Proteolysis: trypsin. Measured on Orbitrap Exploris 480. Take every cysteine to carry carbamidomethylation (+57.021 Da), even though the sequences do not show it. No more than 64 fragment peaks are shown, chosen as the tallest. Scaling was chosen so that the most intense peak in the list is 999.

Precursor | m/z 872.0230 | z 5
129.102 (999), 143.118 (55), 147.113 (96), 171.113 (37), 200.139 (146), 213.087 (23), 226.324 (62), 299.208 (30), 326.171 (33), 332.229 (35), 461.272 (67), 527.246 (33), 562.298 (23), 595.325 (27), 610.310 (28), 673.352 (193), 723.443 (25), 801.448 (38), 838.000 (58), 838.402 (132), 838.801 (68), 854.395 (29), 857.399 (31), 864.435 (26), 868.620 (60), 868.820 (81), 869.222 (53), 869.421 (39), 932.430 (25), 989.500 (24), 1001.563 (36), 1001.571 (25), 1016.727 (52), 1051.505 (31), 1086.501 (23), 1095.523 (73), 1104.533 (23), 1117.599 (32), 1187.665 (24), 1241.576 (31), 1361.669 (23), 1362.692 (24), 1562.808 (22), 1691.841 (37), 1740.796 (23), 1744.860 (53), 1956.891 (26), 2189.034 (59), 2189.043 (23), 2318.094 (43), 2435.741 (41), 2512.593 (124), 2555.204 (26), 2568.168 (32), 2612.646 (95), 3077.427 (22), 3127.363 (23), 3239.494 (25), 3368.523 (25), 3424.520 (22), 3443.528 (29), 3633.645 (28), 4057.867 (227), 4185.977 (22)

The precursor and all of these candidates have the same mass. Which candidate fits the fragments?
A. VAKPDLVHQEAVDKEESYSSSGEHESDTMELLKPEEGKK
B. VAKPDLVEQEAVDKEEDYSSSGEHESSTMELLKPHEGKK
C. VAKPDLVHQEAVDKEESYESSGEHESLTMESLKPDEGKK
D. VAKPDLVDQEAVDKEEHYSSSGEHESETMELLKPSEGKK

Option C.

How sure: 99%
Marked peaks: 129.102 = y1-H2O+, 4057.867 = y36+, 673.352 = y6+, 147.113 = y1+, 868.820 = p-NH3^5 isotope, 461.272 = y4+, 868.620 = p-NH3^5, 838.000 = y37^5, 143.118 = a2+, 2318.094 = y21+, 801.448 = y7+, 171.113 = b2+, 1691.841 = y15+, 1001.563 = y9+, 332.229 = y3+, 527.246 = internal PDEGK, 326.171 = internal PDL, 2568.168 = y23+, 1117.599 = b10+, 1051.505 = y19++, 299.208 = b3+, 3633.645 = y32+, 610.310 = y16+++, 3239.494 = y29+, 3368.523 = y30+, 723.443 = b7+, 1362.692 = y12+, 562.298 = internal PDLVH, 1086.501 = y20-NH3++, 2189.043 = y20+, 3077.427 = b28-H2O+, 4185.977 = y37+, 3424.520 = b31-H2O+, 1562.808 = y14+